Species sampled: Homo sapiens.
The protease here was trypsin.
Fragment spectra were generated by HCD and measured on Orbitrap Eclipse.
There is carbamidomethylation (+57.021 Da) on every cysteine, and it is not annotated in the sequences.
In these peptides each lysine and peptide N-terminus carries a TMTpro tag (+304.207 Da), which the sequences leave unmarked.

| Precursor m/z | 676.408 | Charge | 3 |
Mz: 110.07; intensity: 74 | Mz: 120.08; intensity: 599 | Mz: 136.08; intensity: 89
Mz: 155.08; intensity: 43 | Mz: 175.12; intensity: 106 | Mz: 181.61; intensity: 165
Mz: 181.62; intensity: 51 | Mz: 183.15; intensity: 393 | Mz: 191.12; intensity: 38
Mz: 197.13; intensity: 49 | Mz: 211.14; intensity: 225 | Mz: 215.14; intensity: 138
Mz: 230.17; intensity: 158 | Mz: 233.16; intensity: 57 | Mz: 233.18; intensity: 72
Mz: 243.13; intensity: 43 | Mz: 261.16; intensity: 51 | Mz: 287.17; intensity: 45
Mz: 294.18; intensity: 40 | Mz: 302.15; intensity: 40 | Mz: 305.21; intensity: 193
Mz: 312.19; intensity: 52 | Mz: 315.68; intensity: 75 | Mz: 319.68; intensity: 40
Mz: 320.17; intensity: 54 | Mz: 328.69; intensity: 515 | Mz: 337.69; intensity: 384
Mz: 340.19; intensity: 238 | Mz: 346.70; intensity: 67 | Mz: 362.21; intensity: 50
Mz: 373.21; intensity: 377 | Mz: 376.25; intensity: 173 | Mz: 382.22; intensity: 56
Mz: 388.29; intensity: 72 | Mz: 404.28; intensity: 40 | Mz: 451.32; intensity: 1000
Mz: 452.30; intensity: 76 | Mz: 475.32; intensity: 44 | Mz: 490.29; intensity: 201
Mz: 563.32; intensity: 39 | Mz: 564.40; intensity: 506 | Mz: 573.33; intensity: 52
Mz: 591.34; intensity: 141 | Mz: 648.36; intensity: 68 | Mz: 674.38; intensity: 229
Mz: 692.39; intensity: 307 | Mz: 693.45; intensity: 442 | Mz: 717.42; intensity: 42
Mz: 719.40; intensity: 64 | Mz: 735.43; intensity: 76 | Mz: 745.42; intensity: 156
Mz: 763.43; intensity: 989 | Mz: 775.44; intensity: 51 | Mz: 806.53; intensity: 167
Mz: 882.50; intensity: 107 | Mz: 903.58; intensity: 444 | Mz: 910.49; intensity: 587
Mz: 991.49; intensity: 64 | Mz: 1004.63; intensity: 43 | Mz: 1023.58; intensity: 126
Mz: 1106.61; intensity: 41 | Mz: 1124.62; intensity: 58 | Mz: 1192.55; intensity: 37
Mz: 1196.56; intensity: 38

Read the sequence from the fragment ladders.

At charge 3+, a precursor m/z of 676.408 gives a neutral mass of 2026.202 Da.

y series, C-terminal residue first, counted from water plus a proton (19.018):
y1 451.32: +432.30 = K(+304.21)
y2 564.40: +113.08 = L/I
y3 693.45: +129.05 = E
y4 806.53: +113.08 = L/I
y5 903.58: +97.05 = P
y6 1004.63: +101.05 = T
Final y -> MH+: 1022.58 = residues left unassigned

b ions read from the N-terminal end; the starting point is a proton (1.007):
b1 376.25: +375.24 = A with the terminal +304.21
b2 490.29: +114.04 = N
b3 591.34: +101.05 = T
b4 692.39: +101.05 = T
b5 763.43: +71.04 = A
b6 910.49: +147.06 = F
b7 1023.58: +113.09 = L/I
b8 1124.62: +101.04 = T

So the match is ANTTAFLTPLEIK, and its mass works out to 2026.196 Da. These steps cannot tell L from I.

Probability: 99%
Fragment matches:
- 451.32: y1
- 564.40: y2
- 693.45: y3
- 806.53: y4
- 903.58: y5
- 452.30: y5^2
- 1004.63: y6
- 376.25: b1
- 490.29: b2
- 591.34: b3
- 692.39: b4
- 763.43: b5
- 910.49: b6
- 1023.58: b7
- 1124.62: b8
- 573.33: b3-H2O
- 674.38: b4-H2O
- 745.42: b5-H2O
- 1106.61: b8-H2O
- 735.43: a5
- 882.50: a6
- 183.15: internal-PL-CO
- 197.13: internal-LT-H2O
- 211.14: internal-PL
- 215.14: internal-LT
- 233.16: internal-FL-CO
- 243.13: internal-LE
- 261.16: internal-FL
- 294.18: internal-LTP-H2O
- 312.19: internal-LTP
- 340.19: internal-PLE
- 362.21: internal-FLT
- 120.08: Imm-F
- 305.21: tag ion